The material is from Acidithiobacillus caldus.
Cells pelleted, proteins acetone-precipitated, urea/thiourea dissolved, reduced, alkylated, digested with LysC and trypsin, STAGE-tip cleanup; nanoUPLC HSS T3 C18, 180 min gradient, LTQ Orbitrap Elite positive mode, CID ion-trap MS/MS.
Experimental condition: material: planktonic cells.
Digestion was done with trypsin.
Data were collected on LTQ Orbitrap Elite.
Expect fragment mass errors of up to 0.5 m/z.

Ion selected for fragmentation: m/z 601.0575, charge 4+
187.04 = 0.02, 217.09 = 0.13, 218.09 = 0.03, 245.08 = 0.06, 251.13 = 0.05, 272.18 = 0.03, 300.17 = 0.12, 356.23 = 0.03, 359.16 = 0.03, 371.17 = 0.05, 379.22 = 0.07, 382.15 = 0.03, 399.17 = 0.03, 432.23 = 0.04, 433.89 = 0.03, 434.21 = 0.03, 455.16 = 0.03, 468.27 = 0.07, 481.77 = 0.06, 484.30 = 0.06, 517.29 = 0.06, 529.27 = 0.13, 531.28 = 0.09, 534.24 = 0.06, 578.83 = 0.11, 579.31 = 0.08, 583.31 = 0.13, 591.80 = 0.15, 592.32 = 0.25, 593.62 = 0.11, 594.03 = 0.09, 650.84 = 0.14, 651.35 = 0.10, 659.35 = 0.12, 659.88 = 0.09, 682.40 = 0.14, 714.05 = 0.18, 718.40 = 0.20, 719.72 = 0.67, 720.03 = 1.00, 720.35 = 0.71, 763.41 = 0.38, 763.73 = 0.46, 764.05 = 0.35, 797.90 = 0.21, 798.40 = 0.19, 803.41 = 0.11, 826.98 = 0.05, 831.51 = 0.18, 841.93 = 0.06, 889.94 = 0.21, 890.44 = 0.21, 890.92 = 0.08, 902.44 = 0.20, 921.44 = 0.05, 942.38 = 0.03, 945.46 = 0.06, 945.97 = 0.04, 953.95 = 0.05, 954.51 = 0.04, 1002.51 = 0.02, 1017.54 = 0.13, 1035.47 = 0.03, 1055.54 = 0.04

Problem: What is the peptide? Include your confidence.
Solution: IMLHQPSGGYQGVAHDIEIHAK
Estimated confidence: very high
Close rivals: none

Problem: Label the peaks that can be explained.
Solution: 468.27 y4, 481.77 y8^2, 517.29 y9^2, 659.35 y12^2, 797.90 y15^2, 889.94 y17^2, 594.03 y17^3, 953.95 y18^2, 719.72 y20^3, 763.73 y21^3, 245.08 b2, 921.44 b9, 579.31 y5-H2O, 217.09 a2, 720.35 b6 or b14^2

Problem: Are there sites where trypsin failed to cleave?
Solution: No site was missed.

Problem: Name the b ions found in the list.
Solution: b2 and b9.